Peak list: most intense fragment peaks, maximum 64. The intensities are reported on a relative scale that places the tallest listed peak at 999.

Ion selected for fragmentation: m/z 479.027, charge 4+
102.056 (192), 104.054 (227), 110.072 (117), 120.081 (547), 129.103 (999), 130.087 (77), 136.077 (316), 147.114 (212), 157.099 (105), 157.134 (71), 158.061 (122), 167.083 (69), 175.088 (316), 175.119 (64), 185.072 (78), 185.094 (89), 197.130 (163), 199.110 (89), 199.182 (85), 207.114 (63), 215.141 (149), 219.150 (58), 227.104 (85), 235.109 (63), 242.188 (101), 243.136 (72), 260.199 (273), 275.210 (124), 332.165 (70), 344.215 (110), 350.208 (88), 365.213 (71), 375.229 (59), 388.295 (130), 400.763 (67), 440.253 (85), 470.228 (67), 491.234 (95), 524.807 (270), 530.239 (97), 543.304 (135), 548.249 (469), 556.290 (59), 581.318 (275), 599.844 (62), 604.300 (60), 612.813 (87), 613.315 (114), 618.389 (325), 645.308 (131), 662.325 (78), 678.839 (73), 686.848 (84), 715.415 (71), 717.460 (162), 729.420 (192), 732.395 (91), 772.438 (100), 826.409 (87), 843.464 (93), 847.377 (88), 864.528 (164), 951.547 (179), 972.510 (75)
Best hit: MKIKDVIIENPEKDLK
Assignment confidence: 99%
Calculated mass: 1912.0703 Da
Explained intensity: 30%
Cleavages seen: 8 of 15
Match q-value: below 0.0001
From protein: Cytochrome-c3 hydrogenase, gamma subunit (DEACI_4123, A0A8S0X7G8)
Organism: Acididesulfobacillus acetoxydans
Neutral mass: 1912.079 Da
Matched peaks: 102.056 imm E; 104.054 imm M; 129.103 y1-H2O; 130.087 y1-NH3; 147.114 y1; 242.188 y2-H2O; 260.199 y2; 365.213 y6++; 375.229 y3; 543.304 y9++; 599.844 y10++; 715.415 b6; 729.420 y6; 843.464 y7; 972.510 y8

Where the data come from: The sample was obtained from Acididesulfobacillus acetoxydans. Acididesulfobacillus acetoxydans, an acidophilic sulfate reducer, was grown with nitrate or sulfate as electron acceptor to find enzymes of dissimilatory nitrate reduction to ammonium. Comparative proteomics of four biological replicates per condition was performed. The sample: strain: DSM 29876; material: cells; medium: anoxic basal medium with glycerol and yeast extract; time: mid-exponential phase; treatment: sulfate as electron acceptor (20 mM sulfate). The enzyme used for digestion was trypsin. Measured on Orbitrap Exploris 480 (HCD).